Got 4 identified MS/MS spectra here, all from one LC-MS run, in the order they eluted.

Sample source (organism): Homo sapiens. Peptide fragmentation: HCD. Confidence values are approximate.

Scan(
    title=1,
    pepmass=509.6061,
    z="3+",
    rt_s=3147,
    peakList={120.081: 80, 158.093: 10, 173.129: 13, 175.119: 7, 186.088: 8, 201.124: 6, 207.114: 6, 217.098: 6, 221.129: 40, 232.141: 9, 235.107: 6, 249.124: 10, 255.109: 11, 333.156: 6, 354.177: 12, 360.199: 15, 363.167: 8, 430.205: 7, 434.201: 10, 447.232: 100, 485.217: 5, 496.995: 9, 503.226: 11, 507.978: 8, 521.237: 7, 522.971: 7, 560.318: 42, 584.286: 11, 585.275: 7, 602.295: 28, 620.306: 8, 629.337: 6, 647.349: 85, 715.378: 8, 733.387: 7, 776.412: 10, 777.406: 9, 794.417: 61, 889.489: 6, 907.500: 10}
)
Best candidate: TFNASVIFSLSQGR, 0.99
Species: Homo sapiens
Annotation: 120.081 immonium F | 158.093 y1-NH3 | 173.129 int SL-CO | 175.119 y1 | 186.088 int NA | 201.124 int SL | 207.114 int FS-CO | 217.098 int FS-H2O | 221.129 a2 | 232.141 y2 | 235.107 int FS | 249.124 b2 | 333.156 int FNA | 360.199 y3 | 363.167 b3 | 430.205 y4-NH3 | 434.201 b4 | 447.232 y4 | 503.226 b5-H2O | 521.237 b5 | 560.318 y5 | 602.295 b6-H2O | 620.306 b6 | 629.337 y6-H2O | 647.349 y6 | 715.378 b7-H2O | 733.387 b7 | 776.412 y7-H2O | 794.417 y7 | 889.489 y8-H2O | 907.500 y8

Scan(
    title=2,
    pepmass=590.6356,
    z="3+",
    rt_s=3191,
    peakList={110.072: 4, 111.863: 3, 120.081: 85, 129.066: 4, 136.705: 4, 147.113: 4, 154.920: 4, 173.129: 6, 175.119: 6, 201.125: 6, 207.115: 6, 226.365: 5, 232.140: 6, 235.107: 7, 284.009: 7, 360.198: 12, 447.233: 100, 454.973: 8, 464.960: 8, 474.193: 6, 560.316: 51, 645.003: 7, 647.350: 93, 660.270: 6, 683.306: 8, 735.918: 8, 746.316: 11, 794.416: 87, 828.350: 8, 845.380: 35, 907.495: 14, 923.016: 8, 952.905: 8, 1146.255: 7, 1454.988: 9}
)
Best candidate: AGDTFNASVIFSLSQGR, 0.99
Species: Homo sapiens
Annotation: 120.081 immonium F | 129.066 b2 | 173.129 int SL-CO | 175.119 y1 | 201.125 int SL | 207.115 int FS-CO | 232.140 y2 | 235.107 int FS | 360.198 y3 | 447.233 y4 | 474.193 b5-H2O | 560.316 y5 | 647.350 y6 | 660.270 b7-NH3 | 746.316 b8-H2O | 794.416 y7 | 845.380 b9-H2O | 907.495 y8

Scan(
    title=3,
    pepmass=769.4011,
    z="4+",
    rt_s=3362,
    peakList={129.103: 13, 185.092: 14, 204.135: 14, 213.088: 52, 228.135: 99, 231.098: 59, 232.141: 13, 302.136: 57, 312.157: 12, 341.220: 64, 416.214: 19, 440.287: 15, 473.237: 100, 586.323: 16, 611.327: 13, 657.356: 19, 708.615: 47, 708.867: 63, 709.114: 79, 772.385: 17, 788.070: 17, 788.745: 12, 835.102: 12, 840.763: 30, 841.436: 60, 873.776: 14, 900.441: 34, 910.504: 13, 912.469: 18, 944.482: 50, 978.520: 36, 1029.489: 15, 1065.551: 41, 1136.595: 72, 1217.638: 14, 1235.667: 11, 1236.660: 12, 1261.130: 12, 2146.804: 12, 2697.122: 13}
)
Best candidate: [Carbamyl]-SLPDVSATDFEKVDLTQFKWIHIEGR, 0.90
Species: Homo sapiens
Annotation: 232.141 y2 | 611.327 y5 | 657.356 y10^2 | 708.615 y24^4 | 708.867 y24^4 13C | 709.114 y24^4 13C2 | 788.070 y19^3 | 840.763 y21^3 | 873.776 y22^3 | 910.504 y7 | 944.482 y24^3

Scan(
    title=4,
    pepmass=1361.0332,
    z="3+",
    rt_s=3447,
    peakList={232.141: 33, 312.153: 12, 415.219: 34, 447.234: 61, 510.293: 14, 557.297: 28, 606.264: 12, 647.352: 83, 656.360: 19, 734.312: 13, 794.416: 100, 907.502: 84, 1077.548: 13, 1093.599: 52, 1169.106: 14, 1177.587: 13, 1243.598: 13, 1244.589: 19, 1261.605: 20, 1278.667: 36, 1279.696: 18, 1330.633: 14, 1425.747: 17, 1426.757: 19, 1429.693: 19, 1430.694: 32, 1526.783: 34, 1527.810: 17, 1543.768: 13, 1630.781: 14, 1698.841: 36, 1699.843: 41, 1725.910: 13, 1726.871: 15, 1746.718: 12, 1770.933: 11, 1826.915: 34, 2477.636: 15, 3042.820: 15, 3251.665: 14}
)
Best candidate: [Acetyl]-GPDGKLLHSDAFPPPRVVDTLGAGDTFNASVIFSLSQGR, 0.90
Species: Homo sapiens
Annotation: 232.141 y2 | 415.219 int VVDT | 447.234 y4 | 647.352 y6 | 794.416 y7 | 907.502 y8 | 1093.599 y10 | 1169.106 y23-NH3^2 | 1177.587 y23^2 | 1278.667 y12 | 1425.747 y13 | 1426.757 y13 13C | 1526.783 y14 | 1698.841 y16 | 1699.843 y16 13C | 1826.915 y18